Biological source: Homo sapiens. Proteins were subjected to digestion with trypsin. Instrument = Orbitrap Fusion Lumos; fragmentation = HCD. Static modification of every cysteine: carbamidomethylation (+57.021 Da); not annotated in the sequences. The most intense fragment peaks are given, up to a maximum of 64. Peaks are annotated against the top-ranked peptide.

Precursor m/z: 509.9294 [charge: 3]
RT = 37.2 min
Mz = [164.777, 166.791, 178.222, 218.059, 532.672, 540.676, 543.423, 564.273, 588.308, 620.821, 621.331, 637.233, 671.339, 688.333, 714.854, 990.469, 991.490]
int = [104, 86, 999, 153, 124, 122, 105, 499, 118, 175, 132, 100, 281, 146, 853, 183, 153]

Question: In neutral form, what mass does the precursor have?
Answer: Result 1526.766 Da; calc: (m/z − 1.00728) × 3.

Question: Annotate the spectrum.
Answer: 588.308 y5+, 990.469 y7+, 564.273 y8++, 620.821 y9++, 671.339 y10++, 714.854 y11++

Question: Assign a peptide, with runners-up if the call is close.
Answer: VSTLHCK[GG]ADNIR - 99%

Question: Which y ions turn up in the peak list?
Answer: y5, y7, y8, y9, y10 and y11.

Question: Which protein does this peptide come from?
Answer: Protein MMS22-like (MMS22L, Q6ZRQ5), residues 116 to 127.

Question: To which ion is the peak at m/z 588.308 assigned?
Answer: m/z 588.308 is due to y5+, that is, the last 5 residues (ADNIR), charge 1+.